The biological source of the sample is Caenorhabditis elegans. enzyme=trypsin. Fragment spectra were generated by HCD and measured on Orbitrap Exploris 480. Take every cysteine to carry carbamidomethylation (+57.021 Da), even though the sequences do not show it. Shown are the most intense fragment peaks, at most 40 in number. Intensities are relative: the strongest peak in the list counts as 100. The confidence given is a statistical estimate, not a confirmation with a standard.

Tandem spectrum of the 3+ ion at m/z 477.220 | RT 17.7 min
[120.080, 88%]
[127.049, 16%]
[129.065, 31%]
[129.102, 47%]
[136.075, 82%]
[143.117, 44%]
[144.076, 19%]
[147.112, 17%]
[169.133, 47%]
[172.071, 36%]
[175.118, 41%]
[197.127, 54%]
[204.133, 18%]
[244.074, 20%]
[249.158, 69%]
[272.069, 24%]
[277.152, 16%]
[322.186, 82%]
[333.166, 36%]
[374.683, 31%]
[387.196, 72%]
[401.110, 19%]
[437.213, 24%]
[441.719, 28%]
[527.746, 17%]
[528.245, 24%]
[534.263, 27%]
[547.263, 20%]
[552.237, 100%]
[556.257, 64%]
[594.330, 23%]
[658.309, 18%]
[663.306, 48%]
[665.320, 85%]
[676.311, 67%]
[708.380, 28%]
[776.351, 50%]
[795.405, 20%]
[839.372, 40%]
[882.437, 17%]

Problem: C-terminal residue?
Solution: Arginine, i.e. R.

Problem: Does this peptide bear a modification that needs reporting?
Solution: No, nothing to report.

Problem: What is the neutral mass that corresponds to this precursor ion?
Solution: A neutral mass of 1428.638 Da follows from (m/z − 1.00728) × 3.

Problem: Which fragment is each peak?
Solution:
  120.080 imm(F)
  144.076 a(2)
  172.071 b(2)
  175.118 y(1)
  441.719 y(8)++
  527.746 y(10)++
  556.257 y(11)++
  594.330 y(5)
  658.309 y(13)++
  708.380 y(6)
  795.405 y(7)
  882.437 y(8)

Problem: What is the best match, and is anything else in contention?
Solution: NGFGGDSSNSFGKR (0.99)

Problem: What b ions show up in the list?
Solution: b2.